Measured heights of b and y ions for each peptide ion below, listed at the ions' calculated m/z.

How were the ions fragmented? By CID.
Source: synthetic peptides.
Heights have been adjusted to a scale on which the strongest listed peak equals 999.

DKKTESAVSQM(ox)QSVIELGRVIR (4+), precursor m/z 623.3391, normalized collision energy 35
175.119	6	y1
181.796	1	y4^3
194.139	1	y3^2
200.803	58	y5^3
201.443	58	b5^3
237.140	2	b4^2
244.129	24	b2
254.133	8	b7^3
272.190	10	y4^2
287.156	2	b8^3
288.203	21	y2
316.166	5	b9^3
319.206	5	y8^3
345.177	15	b6^2
352.229	6	y9^3
357.243	83	y6^2
358.852	26	b10^3
380.695	41	b7^2
381.240	14	y10^3
387.271	14	y3
407.864	38	b11^3
421.764	81	y7^2
430.230	119	b8^2
473.272	130	b4
478.306	134	y8^2
479.561	17	b13^3
515.624	112	y13^3
527.840	178	y9^2
537.775	161	b10^2
544.635	619	y14^3
550.279	28	b15^3
571.356	496	y10^2
577.658	176	y15^3
593.293	43	b16^3
600.394	44	y5
601.337	101	y16^3
602.314	303	b5
611.293	190	b11^2
630.347	16	y17^3
630.987	15	b17^3
635.385	406	y11^2
673.362	51	y18^3
675.322	68	b12^2
689.346	55	b6
702.028	47	b19^3
707.044	19	y19^3
708.903	786	y12^2
713.478	37	y6
718.838	38	b13^2
735.051	37	b20^3
760.384	119	b7
768.372	46	b14^2
772.932	341	y13^2
792.441	28	y21^3
816.448	999	y14^2
824.914	18	b15^2
842.521	34	y7
859.452	277	b8
865.983	126	y15^2
901.501	16	y16^2
946.484	53	b9
955.605	5	y8
974.488	7	b18^2
1009.539	7	y18^2
1052.539	1	b19^2
1054.673	2	y9
1060.062	8	y19^2
1074.543	26	b10
1102.073	4	b20^2
1158.615	2	b21^2
1221.578	2	b11

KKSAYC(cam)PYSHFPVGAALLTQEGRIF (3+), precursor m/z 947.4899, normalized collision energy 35
279.170	9	y2
344.229	5	b3
415.266	16	b4
418.210	8	b7^2
435.271	41	y3
482.267	22	y8^2
492.293	200	y4
543.258	8	b9^2
574.327	8	y10^2
578.330	49	b5
611.787	152	b10^2
621.336	266	y5
638.356	13	y12^2
685.322	677	b11^2
687.891	5	y13^2
733.848	113	b12^2
736.417	167	y14^2
738.360	132	b6
749.394	220	y6
783.382	473	b13^2
809.951	223	y15^2
811.893	330	b14^2
835.413	27	b7
847.411	470	b15^2
850.442	730	y7
878.481	102	y16^2
882.930	378	b16^2
921.997	110	y17^2
939.472	355	b17^2
963.526	460	y8
996.014	999	b18^2
998.476	80	b8
1003.528	16	y18^2
1046.538	351	b19^2
1052.055	244	y19^2
1076.610	347	y9
1085.508	61	b9
1110.567	295	b20^2
1132.070	168	y20^2
1147.647	251	y10
1175.089	321	b21^2
1203.599	134	b22^2
1213.602	130	y21^2
1218.684	101	y11
1222.567	175	b10
1275.706	320	y12
1281.650	247	b23^2
1292.636	545	y23^2
1338.192	74	b24^2
1356.684	111	y24^2
1369.636	313	b11
1374.774	33	y13
1466.688	4	b12
1471.827	861	y14
1565.757	11	b13
1618.895	63	y15
1622.778	3	b14
1693.816	4	b15
1755.954	6	y16
1764.853	3	b16
1842.986	2	y17
1877.937	2	b17

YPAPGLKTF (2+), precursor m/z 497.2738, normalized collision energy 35
166.086	174	y1
254.660	2	y4^2
261.123	360	b2
267.134	118	y2
283.171	22	y5^2
332.160	727	b3
364.211	32	b7^2
367.216	315	y7^2
395.229	53	y3
414.734	234	b8^2
415.742	491	y8^2
429.213	30	b4
486.235	34	b5
508.313	18	y4
565.334	103	y5
599.319	59	b6
662.387	999	y6
727.414	269	b7
733.424	410	y7
828.461	139	b8
830.477	84	y8

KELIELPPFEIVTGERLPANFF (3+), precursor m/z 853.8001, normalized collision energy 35
258.145	2	b2
307.181	1	b5^2
313.155	15	y2
371.229	9	b3
412.250	7	b7^2
427.198	13	y3
432.740	11	y7^2
484.313	13	b4
497.261	8	y8^2
498.235	10	y4
534.310	7	b9^2
576.296	15	y10^2
595.287	308	y5
613.356	17	b5
625.830	18	y11^2
655.374	31	b11^2
682.372	17	y12^2
704.908	94	b12^2
708.372	72	y6
726.440	44	b6
755.432	118	b13^2
783.943	38	b14^2
820.428	26	y14^2
823.492	33	b7
848.464	1	b15^2
864.473	35	y7
917.480	31	y16^2
920.545	12	b8
926.514	206	b16^2
983.056	999	b17^2
993.515	41	y8
1031.583	12	b18^2
1038.544	23	y18^2
1050.537	64	y9
1067.101	109	b19^2
1067.614	109	b9
1124.123	186	b20^2
1151.584	39	y10
1151.628	39	y20^2
1196.656	52	b10
1197.657	154	b21^2
1250.653	5	y11
1309.740	10	b11
1363.737	3	y12
1408.809	1	b12
1492.779	1	y13
1509.856	1	b13
1566.878	1	b14
1695.920	1	b15

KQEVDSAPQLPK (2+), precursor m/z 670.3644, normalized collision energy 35
244.166	416	y2
257.161	76	b2
327.203	21	y6^2
344.169	4	b6^2
357.250	158	y3
386.203	52	b3
428.214	22	b8^2
428.232	22	y8^2
477.766	22	y9^2
485.272	123	b4
485.308	123	y4
492.243	24	b9^2
542.288	55	y10^2
548.785	57	b10^2
582.361	737	y5
597.312	854	b11^2
600.299	356	b5
606.317	259	y11^2
653.398	369	y6
687.331	37	b6
740.430	718	y7
758.368	326	b7
855.421	598	b8
855.457	598	y8
954.525	344	y9
983.479	185	b9
1083.568	661	y10
1096.563	999	b10
1193.616	149	b11
1211.627	394	y11

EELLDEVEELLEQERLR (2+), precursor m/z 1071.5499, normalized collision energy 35
372.177	22	b3
444.304	115	y3
485.261	11	b4
528.812	57	y8^2
573.347	15	y4
593.333	101	y9^2
600.288	21	b5
657.854	32	y10^2
701.405	210	y5
707.388	168	y11^2
729.330	27	b6
771.910	999	y12^2
828.399	47	b7
829.423	143	y13^2
830.448	65	y6
885.965	42	y14^2
942.507	339	y15^2
943.532	445	y7
957.441	40	b8
984.494	7	b16^2
1007.029	345	y16^2
1056.616	122	y8
1086.484	41	b9
1185.659	120	y9
1199.568	43	b10
1312.652	25	b11
1314.701	43	y10
1413.770	25	y11
1441.694	22	b12
1542.812	10	y12
1569.753	6	b13
1657.839	15	y13
1698.796	15	b14
1770.923	2	y14
1854.897	29	b15
1884.007	2	y15
1967.981	68	b16

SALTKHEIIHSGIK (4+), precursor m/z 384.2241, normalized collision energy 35
130.602	10	y2^2
147.113	9	y1
159.076	91	b2
159.113	91	y3^2
181.108	1	y5^3
202.629	9	y4^2
213.459	4	b6^3
218.803	1	y6^3
251.155	4	b5^2
256.473	1	b7^3
256.497	1	y7^3
260.197	1	y2
271.158	11	y5^2
272.160	11	b3
294.168	1	b8^3
299.512	2	y8^3
317.218	13	y3
319.685	10	b6^2
327.700	20	y6^2
331.862	1	b9^3
345.198	69	y9^3
373.208	10	b4
377.549	41	b10^3
384.206	1	b7^2
384.242	1	y7^2
404.250	44	y4
406.559	7	b11^3
421.579	134	y11^3
440.748	32	b8^2
448.764	33	y8^2
459.273	999	y12^3
463.261	26	b13^3
497.290	3	b9^2
517.293	53	y9^2
541.309	20	y5
565.819	21	b10^2
581.341	18	y10^2
609.336	6	b11^2
631.864	25	y11^2
637.846	10	b12^2
638.362	10	b6
654.393	13	y6
688.406	1	y12^2
694.388	1	b13^2
767.405	4	b7
767.477	4	y7
880.489	1	b8
896.520	1	y8
1033.579	1	y9

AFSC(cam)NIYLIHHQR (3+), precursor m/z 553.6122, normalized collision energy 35
175.119	3	y1
219.113	86	b2
220.622	5	y3^2
289.151	9	y4^2
303.178	10	y2
306.145	13	b3
345.693	11	y5^2
402.235	20	y6^2
440.236	28	y3
466.175	8	b4
483.767	55	y7^2
540.309	59	y8^2
577.295	15	y4
580.218	2	b5
597.331	79	y9^2
610.300	4	b10^2
677.346	135	y10^2
678.830	18	b11^2
690.379	4	y5
693.302	6	b6
720.862	999	y11^2
794.396	21	y12^2
803.464	4	y6
856.366	4	b7
966.527	1	y7
1082.534	1	b9
1219.593	1	b10

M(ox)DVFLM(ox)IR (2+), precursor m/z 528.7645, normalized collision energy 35
175.119	36	y1
263.070	253	b2
274.665	2	y4^2
288.203	79	y2
348.199	13	y5^2
362.138	683	b3
397.733	19	y6^2
435.238	210	y3
455.247	2	y7^2
509.206	120	b4
548.323	370	y4
622.291	66	b5
695.391	999	y5
769.326	41	b6
794.459	261	y6
882.410	46	b7
909.486	34	y7